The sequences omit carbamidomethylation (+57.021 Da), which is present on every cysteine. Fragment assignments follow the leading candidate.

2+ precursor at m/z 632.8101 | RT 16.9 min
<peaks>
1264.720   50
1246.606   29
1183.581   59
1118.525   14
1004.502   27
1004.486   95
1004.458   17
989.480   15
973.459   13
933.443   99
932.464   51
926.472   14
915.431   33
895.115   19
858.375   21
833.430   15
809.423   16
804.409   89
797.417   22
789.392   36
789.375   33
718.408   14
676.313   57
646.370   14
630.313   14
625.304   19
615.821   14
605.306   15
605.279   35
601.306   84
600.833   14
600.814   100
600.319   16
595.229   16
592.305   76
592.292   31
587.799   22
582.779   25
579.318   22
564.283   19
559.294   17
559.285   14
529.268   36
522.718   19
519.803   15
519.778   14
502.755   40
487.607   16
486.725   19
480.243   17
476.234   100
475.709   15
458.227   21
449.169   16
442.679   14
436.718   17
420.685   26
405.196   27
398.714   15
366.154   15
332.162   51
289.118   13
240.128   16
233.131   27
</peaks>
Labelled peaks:
405.196  y3 +EQ[Deamidated]K
476.234  y4 +A
605.279  y5 +E
676.313  y6 +A
804.409  y7 +K
933.443  y8 +E
1004.486  y9 +A
502.755  y9^2+
559.294  y10^2+ +L
332.162  b3 +M[Oxidation]LA
789.375  b7
989.480  b9 +AE
1118.525  b10 +Q[Deamidated]
458.227  y4-H2O
915.431  y8-H2O
486.725  b9-NH3^2+
233.131  a2
Peptide: M[Oxidation]LAEKAEAEQ[Deamidated]K (98%)
Elemental formula: C52H89N13O21S
Share of listed intensity explained: 40%
Bond coverage: 10 of 10
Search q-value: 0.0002
Protein match: peptidylprolyl isomerase (D1632_09790, A0A3M7LFE4)
Organism: Chryseobacterium nematophagum

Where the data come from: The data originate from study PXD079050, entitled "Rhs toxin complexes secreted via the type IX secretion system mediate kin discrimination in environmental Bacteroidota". Species of origin: Chryseobacterium nematophagum. The peptides result from digestion with trypsin. The experiment used timsTOF HT as its mass spectrometer.